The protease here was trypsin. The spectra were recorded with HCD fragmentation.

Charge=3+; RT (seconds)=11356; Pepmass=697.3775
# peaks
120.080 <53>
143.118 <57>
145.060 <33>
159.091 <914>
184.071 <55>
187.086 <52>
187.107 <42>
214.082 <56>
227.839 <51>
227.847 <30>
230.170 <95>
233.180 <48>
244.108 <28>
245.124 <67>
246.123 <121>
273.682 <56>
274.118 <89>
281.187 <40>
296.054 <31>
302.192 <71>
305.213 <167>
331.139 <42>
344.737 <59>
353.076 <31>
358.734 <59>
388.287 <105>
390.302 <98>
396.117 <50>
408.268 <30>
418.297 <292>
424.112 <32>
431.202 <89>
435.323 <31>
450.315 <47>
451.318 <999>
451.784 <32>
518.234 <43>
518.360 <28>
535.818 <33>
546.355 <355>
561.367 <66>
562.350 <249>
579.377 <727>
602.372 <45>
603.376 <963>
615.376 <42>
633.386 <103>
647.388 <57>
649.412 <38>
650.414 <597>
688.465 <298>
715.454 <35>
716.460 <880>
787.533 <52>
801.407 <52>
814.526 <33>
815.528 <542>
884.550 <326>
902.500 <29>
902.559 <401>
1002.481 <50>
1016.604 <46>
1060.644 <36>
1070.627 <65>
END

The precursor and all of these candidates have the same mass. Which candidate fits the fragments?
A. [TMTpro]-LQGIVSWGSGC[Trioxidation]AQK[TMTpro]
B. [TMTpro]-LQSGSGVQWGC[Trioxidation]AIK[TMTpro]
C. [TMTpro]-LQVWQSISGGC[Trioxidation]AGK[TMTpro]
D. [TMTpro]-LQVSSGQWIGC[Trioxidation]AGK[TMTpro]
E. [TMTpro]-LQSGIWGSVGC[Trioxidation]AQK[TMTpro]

A fits best. The b and y ion matches total 11 for A, 4 for B, 4 for C, 4 for D and 7 for E.

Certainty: 0.90
Fragment ions: int GS = 145.06 | imm(W) = 159.09 | int VS = 187.11 | int WG = 244.11 | int SW-CO = 246.12 | int SW = 274.12 | int SGC[Trioxidation] = 296.05 | intact tag = 305.21 | int SWG = 331.14 | int GSGC[Trioxidation] = 353.08 | a1 = 390.30 | b1 = 418.30 | y1 = 451.32 | a2 = 518.36 | b2 = 546.36 | y2-H2O = 561.37 | y2-NH3 = 562.35 | y2 = 579.38 | b3 = 603.38 | y3-NH3 = 633.39 | y3 = 650.41 | a4 = 688.47 | b4 = 716.46 | a5 = 787.53 | y4 = 801.41 | b5 = 815.53 | b6-H2O = 884.55 | b6 = 902.56 | y7 = 1002.48 | b7-H2O = 1070.63